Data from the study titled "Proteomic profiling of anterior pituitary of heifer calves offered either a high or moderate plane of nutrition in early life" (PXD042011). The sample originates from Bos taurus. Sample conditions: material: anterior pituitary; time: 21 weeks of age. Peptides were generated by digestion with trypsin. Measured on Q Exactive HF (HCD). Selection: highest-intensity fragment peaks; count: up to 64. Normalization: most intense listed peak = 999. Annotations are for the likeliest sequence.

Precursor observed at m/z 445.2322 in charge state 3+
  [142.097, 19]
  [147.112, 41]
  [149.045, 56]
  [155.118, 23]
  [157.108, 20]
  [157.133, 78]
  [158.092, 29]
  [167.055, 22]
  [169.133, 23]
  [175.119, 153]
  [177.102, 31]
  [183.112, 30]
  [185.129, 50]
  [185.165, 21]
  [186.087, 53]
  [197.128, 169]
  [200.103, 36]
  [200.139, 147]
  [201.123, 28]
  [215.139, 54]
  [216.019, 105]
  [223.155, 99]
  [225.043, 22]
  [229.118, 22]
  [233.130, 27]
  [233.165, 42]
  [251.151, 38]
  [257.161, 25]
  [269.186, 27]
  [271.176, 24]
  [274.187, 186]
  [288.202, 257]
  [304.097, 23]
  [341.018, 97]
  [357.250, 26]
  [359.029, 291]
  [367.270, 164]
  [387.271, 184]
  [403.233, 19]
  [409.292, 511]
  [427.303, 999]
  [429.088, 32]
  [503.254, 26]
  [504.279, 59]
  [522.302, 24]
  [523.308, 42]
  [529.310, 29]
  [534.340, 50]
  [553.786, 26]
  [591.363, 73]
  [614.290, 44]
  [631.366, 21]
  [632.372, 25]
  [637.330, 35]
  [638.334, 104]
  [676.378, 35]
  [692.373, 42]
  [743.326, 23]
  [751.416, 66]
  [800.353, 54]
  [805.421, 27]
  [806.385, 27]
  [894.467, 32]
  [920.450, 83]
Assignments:
175.119  y1
274.187  y2
387.271  y3
534.340  y4
591.363  y5
553.786  y9²⁺
614.290  b5
743.326  b6
800.353  b7
157.108  y1-H2O
158.092  y1-NH3
257.161  y2-NH3
200.139  a2
Assignment: NIRDDEGFIVR [0.99]
Modifications: none; Elemental formula: C57H92N18O19; Precursor error: -2.9 ppm; Intensity explained: 19%; Backbone bonds with an ion: 7 of 10; Organism: Bos taurus
Apparently also in the isolation window: EIAQDFKTDLR (3+), giving y2 288.202, y3 403.233, y4 504.279, y5 632.372, y7 894.467